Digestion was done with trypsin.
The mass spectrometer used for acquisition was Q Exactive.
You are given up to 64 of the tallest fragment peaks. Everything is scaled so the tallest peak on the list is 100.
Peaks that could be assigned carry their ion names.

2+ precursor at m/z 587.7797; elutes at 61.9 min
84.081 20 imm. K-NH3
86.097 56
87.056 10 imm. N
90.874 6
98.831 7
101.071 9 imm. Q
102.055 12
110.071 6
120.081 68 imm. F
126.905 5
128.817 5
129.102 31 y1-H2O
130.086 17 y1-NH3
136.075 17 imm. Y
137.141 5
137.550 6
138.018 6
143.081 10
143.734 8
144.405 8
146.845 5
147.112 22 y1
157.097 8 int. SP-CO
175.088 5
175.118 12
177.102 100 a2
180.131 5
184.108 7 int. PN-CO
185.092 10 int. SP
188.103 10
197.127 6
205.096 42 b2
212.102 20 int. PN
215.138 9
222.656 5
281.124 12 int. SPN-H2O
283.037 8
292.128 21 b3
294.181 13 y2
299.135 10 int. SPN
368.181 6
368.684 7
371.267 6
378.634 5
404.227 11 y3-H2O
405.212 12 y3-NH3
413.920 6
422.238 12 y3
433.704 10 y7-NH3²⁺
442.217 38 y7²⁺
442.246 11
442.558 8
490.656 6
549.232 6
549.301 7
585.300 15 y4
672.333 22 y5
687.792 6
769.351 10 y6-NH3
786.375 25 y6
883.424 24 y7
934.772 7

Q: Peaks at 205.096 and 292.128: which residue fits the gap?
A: The gap comes to 87.032. The residue that fits is serine (S), residue mass 87.032.

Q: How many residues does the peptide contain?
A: Number of residues: 10.

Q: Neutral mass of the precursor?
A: The m/z less the proton mass (1.00728), all multiplied by 2, is 1173.545 Da.

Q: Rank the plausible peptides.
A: GFSPNSYQFK 99%

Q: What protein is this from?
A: Ig-like domain-containing protein (A0A671USN8), residues 266 to 275.

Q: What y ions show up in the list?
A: y1, y2, y3, y4, y5, y6 and y7.

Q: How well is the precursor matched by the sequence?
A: Calculated m/z 587.7800 implies an error of -0.5 ppm.